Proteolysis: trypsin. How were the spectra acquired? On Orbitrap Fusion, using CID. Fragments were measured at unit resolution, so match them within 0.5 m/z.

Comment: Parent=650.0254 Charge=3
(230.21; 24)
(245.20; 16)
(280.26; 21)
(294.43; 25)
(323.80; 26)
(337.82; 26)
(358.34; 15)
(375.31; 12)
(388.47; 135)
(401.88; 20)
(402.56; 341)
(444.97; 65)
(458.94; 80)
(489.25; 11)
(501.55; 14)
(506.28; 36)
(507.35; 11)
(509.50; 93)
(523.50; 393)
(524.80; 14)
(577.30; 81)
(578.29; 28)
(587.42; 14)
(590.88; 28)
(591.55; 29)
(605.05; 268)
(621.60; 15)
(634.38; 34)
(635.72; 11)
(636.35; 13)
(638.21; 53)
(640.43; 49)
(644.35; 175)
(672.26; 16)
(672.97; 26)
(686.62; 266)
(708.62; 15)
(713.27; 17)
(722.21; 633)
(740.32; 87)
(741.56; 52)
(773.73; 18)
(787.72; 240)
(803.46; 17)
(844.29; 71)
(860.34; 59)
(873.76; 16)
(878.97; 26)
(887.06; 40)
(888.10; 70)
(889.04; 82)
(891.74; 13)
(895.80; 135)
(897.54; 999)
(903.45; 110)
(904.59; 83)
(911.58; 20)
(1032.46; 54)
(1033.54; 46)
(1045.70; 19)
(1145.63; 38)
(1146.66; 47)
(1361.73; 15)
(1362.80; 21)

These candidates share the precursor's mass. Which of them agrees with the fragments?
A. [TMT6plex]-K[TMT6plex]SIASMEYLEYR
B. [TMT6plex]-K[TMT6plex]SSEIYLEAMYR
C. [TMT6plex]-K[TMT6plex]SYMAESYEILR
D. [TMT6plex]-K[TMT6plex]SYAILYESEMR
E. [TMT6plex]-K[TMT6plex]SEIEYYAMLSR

[TMT6plex]-K[TMT6plex]SEIEYYAMLSR, option E.

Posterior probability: 99%
Peak annotations: 506.28 y4; 577.30 y5; 740.32 y6; 903.45 y7; 1032.46 y8; 1145.63 y9; 294.43 b1²⁺; 337.82 b2²⁺; 402.56 b3²⁺; 458.94 b4²⁺; 523.50 b5²⁺; 605.05 b6²⁺; 686.62 b7²⁺; 722.21 b8²⁺; 787.72 b9²⁺; 844.29 b10²⁺; 644.35 p-H2O³⁺; 507.35 y4 M+1; 578.29 y5 M+1